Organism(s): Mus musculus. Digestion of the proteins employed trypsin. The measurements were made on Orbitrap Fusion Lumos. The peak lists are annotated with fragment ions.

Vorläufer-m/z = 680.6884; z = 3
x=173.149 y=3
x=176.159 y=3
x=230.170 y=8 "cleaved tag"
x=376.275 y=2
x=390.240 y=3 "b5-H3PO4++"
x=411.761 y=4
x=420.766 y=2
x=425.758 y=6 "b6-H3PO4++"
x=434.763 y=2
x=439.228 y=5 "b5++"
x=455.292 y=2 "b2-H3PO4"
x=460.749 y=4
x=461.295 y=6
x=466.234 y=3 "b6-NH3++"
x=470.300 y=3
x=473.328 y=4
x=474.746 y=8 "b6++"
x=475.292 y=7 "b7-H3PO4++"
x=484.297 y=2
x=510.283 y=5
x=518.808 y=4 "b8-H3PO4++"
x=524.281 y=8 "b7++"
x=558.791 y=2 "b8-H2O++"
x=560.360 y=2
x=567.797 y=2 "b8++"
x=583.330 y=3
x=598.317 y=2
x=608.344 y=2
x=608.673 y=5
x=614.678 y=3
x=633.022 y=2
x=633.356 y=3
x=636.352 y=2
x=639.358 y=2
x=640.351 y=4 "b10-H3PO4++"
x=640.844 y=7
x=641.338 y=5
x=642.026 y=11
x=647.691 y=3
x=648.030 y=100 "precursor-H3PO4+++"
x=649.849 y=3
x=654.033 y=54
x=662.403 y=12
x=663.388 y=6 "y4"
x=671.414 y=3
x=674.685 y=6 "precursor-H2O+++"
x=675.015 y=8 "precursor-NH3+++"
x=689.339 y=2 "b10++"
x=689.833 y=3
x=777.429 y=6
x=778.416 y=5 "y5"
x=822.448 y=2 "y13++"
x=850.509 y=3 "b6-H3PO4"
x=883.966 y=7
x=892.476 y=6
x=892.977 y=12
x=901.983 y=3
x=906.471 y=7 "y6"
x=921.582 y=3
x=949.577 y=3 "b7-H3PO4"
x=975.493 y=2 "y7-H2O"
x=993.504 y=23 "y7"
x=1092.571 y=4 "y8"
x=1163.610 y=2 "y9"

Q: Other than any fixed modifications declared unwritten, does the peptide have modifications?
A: Yep: a TMT 6/10/11-plex tag on the N-terminus, phosphorylation on S1 and a TMT 6/10/11-plex tag on K12.

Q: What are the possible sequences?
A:
1. [TMT6plex]-S[Phospho]RPLNAVSQDGK[TMT6plex]ET | almost certain